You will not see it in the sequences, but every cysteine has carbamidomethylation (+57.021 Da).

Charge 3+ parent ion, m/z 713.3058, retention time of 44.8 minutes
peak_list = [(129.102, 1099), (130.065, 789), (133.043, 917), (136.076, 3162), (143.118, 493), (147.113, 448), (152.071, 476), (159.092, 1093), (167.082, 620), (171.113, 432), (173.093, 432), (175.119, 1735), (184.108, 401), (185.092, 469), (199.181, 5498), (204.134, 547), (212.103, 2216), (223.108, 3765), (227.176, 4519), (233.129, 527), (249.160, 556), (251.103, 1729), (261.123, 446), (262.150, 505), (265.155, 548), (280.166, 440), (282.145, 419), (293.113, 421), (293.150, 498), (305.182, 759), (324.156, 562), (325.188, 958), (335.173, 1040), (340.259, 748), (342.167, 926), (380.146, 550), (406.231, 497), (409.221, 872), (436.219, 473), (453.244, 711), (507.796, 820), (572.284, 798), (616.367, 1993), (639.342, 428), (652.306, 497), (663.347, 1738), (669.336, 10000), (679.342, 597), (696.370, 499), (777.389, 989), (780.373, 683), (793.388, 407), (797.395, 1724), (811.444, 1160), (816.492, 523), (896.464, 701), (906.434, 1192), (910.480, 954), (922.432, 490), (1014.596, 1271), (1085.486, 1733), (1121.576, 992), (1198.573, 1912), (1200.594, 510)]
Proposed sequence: SYECTTDCPNLQPYFSR - high
Modified residues: only the fixed ones | Elemental formula: C91H132N24O32S2 | Theoretical neutral mass: 2136.8881 Da | Cleavages seen: 10 of 16 | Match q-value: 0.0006 | From protein: Gamma-crystallin B (CRYGB, P07316) | Residues: 16-32 | Species: Homo sapiens | Neutral mass: 2136.896 Da | Order not fixed by the main ion series: S1-Y2, C4-C8, P9-N10
Ions assigned: 175.12: y1, 262.15: y2, 409.22: y3, 572.28: y4, 669.34: y5, 335.17: y5(2+), 797.40: y6, 910.48: y7, 1121.58: y9, 251.10: b2, 380.15: b3, 652.31: y5-NH3, 780.37: y6-NH3, 223.11: a2, 325.19: internal PNL, 453.24: internal PNLQ, 133.04: imm C(cam), 136.08: imm Y

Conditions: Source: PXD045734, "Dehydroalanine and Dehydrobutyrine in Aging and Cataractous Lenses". The sample material stems from Homo sapiens. The sample: material: lens fiber cells; extract: urea-insoluble fraction; lens region: inner nucleus. The proteins had been digested by trypsin. The spectra come from Q Exactive, and fragmentation was by HCD.